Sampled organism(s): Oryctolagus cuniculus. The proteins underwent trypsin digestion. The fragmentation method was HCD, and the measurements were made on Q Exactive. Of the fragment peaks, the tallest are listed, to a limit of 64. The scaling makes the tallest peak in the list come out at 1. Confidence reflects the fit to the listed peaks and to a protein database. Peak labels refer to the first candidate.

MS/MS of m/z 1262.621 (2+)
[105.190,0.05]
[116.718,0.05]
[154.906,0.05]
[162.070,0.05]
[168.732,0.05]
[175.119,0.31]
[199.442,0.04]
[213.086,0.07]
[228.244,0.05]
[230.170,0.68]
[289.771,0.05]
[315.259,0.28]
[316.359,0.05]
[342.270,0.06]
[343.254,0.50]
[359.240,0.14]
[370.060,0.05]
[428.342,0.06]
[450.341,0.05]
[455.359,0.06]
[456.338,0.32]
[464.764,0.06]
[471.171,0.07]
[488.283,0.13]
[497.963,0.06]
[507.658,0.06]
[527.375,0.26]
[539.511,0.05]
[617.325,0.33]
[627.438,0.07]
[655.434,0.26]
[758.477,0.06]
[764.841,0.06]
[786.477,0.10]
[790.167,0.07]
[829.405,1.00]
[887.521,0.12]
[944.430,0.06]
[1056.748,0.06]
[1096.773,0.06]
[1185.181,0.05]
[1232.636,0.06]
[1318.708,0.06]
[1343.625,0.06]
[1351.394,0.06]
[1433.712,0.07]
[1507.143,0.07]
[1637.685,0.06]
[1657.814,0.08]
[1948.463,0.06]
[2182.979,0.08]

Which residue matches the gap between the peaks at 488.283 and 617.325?
Peak-to-peak difference 129.042; matches glutamate (E), residue mass 129.043.

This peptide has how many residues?
It has 20 residues.

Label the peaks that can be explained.
- y1 +R, 175.119
- y3 +AL, 359.240
- y4 +E, 488.283
- y5 +E, 617.325
- y7 +PD, 829.405
- y8 +D, 944.430
- b1 +[TMT6plex]-I, 343.254
- b2 +L, 456.338
- b3 +A, 527.375
- b4 +Q, 655.434
- b5 +M, 786.477
- b6 +T, 887.521
- a1, 315.259
- a2, 428.342
- a4, 627.438
- a5, 758.477
- int(DP), 213.086
- int(PDEE), 471.171
- cleaved tag, 230.170

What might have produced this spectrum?
[TMT6plex]-ILAQMTGTEFMQDPDEEALR
Chance of being right: 99%

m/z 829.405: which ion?
m/z 829.405 is labelled y7, which refers to the last 7 residues (PDEEALR), charge 1+.

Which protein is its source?
LIM domain binding 3 (LDB3, A0A5F9D453), residues 334 to 353.